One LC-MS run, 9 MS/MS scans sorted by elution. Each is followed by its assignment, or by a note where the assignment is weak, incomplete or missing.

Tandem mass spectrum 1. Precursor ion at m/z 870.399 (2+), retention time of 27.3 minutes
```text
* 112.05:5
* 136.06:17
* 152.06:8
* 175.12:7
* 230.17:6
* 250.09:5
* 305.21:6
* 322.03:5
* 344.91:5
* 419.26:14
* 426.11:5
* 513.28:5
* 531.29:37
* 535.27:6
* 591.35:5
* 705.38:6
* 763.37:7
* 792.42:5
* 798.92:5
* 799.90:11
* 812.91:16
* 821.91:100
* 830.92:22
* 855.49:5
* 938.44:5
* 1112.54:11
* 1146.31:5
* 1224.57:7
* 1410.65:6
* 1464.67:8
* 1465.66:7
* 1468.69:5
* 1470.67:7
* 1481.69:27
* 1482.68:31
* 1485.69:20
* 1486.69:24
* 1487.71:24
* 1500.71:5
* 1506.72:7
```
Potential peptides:
#1 [TMTpro]-NATNSSYS[Phospho]PTTGR (0.95)
Chemical formula: C62[13C]7H112N19[15N]2O29P
Theoretical neutral mass: 1738.7848 Da
Protein: Rho guanine nucleotide exchange factor TIAM1 (TIAM1, Q13009)
Annotated peaks: y1 = 175.12; intact tag = 305.21; b1 = 419.26; y5-H2O = 513.28; y5 = 531.29; b3 = 591.35; b4 = 705.38; y7-H3PO4 = 763.37; b5 = 792.42

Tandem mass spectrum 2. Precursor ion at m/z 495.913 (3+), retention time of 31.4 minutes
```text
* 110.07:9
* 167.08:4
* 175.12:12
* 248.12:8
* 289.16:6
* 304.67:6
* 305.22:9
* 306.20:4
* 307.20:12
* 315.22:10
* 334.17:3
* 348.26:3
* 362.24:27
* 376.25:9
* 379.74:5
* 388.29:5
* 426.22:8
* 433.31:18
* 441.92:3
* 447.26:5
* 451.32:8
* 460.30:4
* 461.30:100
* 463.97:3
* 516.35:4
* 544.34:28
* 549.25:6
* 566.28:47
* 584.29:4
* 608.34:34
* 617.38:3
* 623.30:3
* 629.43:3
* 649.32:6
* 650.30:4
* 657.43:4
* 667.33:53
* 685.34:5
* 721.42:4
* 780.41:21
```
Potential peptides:
#1 [TMTpro]-GVM[Oxidation]ITAS[Phospho]HNR (0.95)
Chemical formula: C52[13C]7H102N17[15N]2O21PS
Theoretical neutral mass: 1484.7132 Da
Protein: Glucose 1,6-bisphosphate synthase (PGM2L1, Q6PCE3)
Annotated peaks: imm H = 110.07; y1 = 175.12; y4-H3PO4(2+) = 248.12; y2 = 289.16; intact tag = 305.22; y6-H3PO4(2+) = 334.17; b1 = 362.24; y3 = 426.22; a2 = 433.31; b2 = 461.30; b3-CH4SO = 544.34; y5-H3PO4 = 566.28; b3 = 608.34; b4-CH4SO = 657.43; y6-H3PO4 = 667.33; b4 = 721.42; y7-H3PO4 = 780.41

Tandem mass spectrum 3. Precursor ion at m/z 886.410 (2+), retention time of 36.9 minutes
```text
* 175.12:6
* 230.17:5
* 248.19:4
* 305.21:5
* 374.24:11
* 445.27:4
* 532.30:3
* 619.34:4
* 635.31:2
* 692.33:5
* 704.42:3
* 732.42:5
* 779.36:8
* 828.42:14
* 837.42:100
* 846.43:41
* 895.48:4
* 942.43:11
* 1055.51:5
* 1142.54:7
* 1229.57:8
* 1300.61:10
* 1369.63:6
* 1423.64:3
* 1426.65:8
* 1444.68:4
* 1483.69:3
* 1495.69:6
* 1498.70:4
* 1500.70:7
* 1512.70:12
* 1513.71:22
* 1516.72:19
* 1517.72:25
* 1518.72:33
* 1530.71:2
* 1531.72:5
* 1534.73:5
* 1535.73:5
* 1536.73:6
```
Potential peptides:
#1 [TMTpro]-S[Phospho]ASSLYSGSAQSSR (0.99)
Chemical formula: C63[13C]7H116N19[15N]2O30P
Theoretical neutral mass: 1770.8110 Da
Protein: BAR/IMD domain-containing adapter protein 2-like 2 (BAIAP2L2, Q6UXY1)
Annotated peaks: y1 = 175.12; intact tag = 305.21; b2-H3PO4 = 445.27; b3-H3PO4 = 532.30; b4-H3PO4 = 619.34; y6 = 635.31; y7 = 692.33; b5-H3PO4 = 732.42; y8 = 779.36; p-H3PO4(2+) = 837.42; b6-H3PO4 = 895.48; y9 = 942.43; y10 = 1055.51; y11 = 1142.54; y12 = 1229.57; y13 = 1300.61; b11 = 1423.64

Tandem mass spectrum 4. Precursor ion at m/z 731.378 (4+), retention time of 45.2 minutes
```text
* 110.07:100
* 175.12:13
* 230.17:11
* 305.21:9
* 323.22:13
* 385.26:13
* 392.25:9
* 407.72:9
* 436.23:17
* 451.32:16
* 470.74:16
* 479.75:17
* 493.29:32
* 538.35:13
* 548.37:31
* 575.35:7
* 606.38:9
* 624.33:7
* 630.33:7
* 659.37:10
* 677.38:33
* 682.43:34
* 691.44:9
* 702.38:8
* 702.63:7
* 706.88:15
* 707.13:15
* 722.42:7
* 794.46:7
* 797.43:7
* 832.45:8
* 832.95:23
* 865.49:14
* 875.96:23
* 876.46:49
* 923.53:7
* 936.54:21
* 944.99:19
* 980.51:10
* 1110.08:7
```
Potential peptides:
#1 [TMTpro]-STISTAAHSAAQAQDRPTATVS[Phospho]PLR isolated at M+1 (0.75)
#2 [TMTpro]-STISTAAHSAAQAQDRPTAT[Phospho]VSPLR isolated at M+1 (0.05)
#3 [TMTpro]-STISTAAHSAAQAQDRPT[Phospho]ATVSPLR isolated at M+1 (0.05)
Protein: E3 ubiquitin-protein ligase SH3RF3 (SH3RF3, Q8TEJ3)
Annotated peaks (first sequence): imm H = 110.07; y1 = 175.12; intact tag = 305.21; y3 = 385.26; b1 = 392.25; b2 = 493.29; b3 = 606.38; b12-H2O(2+) = 706.88; b5 = 794.46; y16-H3PO4(2+) = 832.45; y16-H3PO4(2+) 13C = 832.95; b6 = 865.49; y17-H3PO4(2+) = 875.96; y17-H3PO4(2+) 13C = 876.46; y9-H3PO4 = 923.53; b7 = 936.54

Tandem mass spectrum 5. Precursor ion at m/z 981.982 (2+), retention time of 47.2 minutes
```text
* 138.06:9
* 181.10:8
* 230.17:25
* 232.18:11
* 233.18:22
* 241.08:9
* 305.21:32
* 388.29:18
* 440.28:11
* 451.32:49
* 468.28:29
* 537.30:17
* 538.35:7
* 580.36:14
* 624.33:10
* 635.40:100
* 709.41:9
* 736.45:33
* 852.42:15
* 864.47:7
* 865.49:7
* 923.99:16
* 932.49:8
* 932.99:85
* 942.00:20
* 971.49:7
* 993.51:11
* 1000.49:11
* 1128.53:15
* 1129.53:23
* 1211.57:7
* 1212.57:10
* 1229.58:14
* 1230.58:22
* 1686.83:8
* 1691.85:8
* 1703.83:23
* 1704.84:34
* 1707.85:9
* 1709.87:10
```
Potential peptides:
#1 [TMTpro]-YS[Phospho]SGGNFETPSK[TMTpro] isolated at M+1 (0.80)
#2 [TMTpro]-YSS[Phospho]GGNFETPSK[TMTpro] isolated at M+1 (0.20)
Protein: Occludin (OCLN, Q16625)
Annotated peaks (first sequence): intact tag = 305.21; a1 = 440.28; y1 = 451.32; b1 = 468.28; b2-H3PO4 = 537.30; y2 = 538.35; b3-H3PO4 = 624.33; y3 = 635.40; y4 = 736.45; b6-H3PO4 = 852.42; y5 = 865.49; p-H3PO4(2+) = 932.49; p-H3PO4(2+) 13C = 932.99; b8-H3PO4 = 1128.53; b8-H3PO4 13C = 1129.53; b9-H3PO4 = 1229.58; b9-H3PO4 13C = 1230.58

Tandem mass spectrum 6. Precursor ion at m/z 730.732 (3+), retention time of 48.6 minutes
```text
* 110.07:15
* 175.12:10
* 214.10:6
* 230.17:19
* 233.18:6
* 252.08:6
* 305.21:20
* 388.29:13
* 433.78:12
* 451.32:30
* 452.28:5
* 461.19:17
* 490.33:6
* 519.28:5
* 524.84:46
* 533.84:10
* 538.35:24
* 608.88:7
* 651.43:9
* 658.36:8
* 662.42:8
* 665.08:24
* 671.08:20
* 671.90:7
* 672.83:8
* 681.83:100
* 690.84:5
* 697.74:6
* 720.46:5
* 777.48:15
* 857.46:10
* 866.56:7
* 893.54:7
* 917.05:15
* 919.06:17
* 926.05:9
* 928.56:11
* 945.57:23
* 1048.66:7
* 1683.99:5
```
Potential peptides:
#1 [TMTpro]-K[TMTpro]ELS[Phospho]PAGS[Phospho]ISK[TMTpro] isolated at M+1 (0.65)
Annotated peaks: intact tag = 305.21; b2(2+) = 433.78; y1 = 451.32; b3(2+) = 490.33; b4-H3PO4(2+) = 524.84; y2 = 538.35; b6-H3PO4(2+) = 608.88; y3 = 651.43; p-H3PO4(3+) = 697.74; y4-H3PO4 = 720.46; y5-H3PO4 = 777.48; b2 = 866.56; y7-H3PO4 = 945.57; b4-H3PO4 = 1048.66

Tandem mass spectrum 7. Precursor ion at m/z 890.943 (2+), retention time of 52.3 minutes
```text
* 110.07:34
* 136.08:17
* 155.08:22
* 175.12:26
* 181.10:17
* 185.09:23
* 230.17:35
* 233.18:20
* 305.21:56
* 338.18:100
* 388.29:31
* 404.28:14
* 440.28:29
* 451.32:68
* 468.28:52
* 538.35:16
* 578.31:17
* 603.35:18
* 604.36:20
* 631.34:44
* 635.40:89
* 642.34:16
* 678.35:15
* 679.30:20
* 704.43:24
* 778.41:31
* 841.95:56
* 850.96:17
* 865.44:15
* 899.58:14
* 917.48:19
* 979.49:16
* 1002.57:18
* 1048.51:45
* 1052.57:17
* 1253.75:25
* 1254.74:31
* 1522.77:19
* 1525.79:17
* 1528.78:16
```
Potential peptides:
#1 [TMTpro]-YYFSNS[Phospho]PSK[TMTpro] (0.99)
Chemical formula: C67[13C]14H120N13[15N]4O25P
Theoretical neutral mass: 1779.8730 Da
Protein: Retinoblastoma-like protein 2 (RBL2, Q08999)
Annotated peaks: imm Y = 136.08; internal PS = 185.09; intact tag = 305.21; a1 = 440.28; y1 = 451.32; b1 = 468.28; y2 = 538.35; a2 = 603.35; b2 = 631.34; y3 = 635.40; y4-H3PO4 = 704.43; b3 = 778.41; p-H3PO4(2+) = 841.95; b4 = 865.44; b5 = 979.49; b6-H3PO4 = 1048.51; y7-H3PO4 = 1052.57

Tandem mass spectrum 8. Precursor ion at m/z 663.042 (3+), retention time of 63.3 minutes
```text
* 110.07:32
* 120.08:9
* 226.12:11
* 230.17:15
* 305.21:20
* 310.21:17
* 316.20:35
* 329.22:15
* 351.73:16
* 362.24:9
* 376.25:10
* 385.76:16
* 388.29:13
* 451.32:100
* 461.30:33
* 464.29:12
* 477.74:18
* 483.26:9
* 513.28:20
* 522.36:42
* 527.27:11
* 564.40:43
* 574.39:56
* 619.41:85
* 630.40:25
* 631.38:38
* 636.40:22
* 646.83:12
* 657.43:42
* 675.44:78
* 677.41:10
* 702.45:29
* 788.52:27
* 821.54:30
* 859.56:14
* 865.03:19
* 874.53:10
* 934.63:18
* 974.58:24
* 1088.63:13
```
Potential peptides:
#1 [TMTpro]-LGVQVVIT[Phospho]DPEK[TMTpro] isolated at M+1 (0.25)
Annotated peaks: intact tag = 305.21; y1 = 451.32; b3 = 574.39; y3 = 677.41; b4 = 702.45

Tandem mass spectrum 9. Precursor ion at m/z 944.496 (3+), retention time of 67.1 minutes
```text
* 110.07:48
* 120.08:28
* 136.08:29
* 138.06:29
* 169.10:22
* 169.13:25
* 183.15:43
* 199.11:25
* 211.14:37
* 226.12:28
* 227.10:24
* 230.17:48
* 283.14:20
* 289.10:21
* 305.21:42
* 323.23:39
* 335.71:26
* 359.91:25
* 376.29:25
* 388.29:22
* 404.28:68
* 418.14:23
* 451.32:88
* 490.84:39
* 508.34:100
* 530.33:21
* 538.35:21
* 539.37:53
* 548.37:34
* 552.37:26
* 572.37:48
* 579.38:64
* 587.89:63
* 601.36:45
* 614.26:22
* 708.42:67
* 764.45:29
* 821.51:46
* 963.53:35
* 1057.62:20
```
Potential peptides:
#1 [TMTpro]-VVS[Phospho]PTISSPVC[Carbamidomethyl]Q[Deamidated]EQLIEAGK[TMTpro] (0.40)
#2 [TMTpro]-VVS[Phospho]PTISSPVC[Carbamidomethyl]QEQ[Deamidated]LIEAGK[TMTpro] (0.35)
#3 [TMTpro]-VVS[Phospho]PTISSPVC[Carbamidomethyl]QEQLIEAGK[TMTpro] isolated at M+1 (0.15)
Protein: Talin-2 (TLN2, Q9Y4G6)
Annotated peaks (first sequence): intact tag = 305.21; a1 = 376.29; b1 = 404.28; y1 = 451.32; y2 = 508.34; b3-H3PO4 = 572.37; y3 = 579.38; y4 = 708.42; y5 = 821.51; b6-H2O = 963.53; b8-H3PO4 = 1057.62

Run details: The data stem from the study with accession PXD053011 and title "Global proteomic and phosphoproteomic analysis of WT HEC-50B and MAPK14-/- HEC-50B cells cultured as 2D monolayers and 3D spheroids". Source organism: Homo sapiens. CSK lysis, reduction/alkylation, LysC/trypsin digestion, TMTpro 16plex labelling, pooling, high pH reversed-phase fractionation, Fe-NTA phosphopeptide enrichment; nanoLC on Aurora C18, 100 min gradient, Orbitrap Exploris 480 turboTMTpro, HCD. The protease here was trypsin. Instrument: Orbitrap Exploris 480; fragmentation: HCD.